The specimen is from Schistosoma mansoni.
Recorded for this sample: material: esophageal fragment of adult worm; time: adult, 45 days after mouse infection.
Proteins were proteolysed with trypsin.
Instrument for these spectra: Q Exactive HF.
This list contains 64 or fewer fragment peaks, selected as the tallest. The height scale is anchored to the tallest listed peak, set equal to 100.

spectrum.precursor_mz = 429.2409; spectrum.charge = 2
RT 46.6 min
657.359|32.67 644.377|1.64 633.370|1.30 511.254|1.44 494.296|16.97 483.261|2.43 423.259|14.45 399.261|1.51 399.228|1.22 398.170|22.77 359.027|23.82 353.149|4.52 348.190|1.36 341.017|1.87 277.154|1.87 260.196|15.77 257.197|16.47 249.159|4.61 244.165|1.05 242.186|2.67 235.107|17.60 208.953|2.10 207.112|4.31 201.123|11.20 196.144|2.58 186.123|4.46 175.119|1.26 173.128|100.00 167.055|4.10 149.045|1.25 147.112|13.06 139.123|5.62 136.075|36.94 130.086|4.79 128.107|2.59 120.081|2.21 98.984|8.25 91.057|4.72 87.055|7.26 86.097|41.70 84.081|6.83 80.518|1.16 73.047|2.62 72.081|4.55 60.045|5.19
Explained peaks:
147.11,y1 +K
260.20,y2 +L
423.26,y3 +Y
494.30,y4 +A
657.36,y5 +Y
201.12,b2 +SL
130.09,y1-NH3
242.19,y2-H2O
60.05,a1
173.13,a2
207.11,int(YA-CO)
235.11,int(YA)
249.16,int(LY-CO)
277.15,int(LY)
348.19,int(LYA)
398.17,int(YAY)
511.25,int(LYAY)
84.08,K-NH3 immonium
86.10,L/I immonium
136.08,Y immonium
Match: SLYAYLK
How sure: almost certain
Backbone bonds with an ion: 5 of 6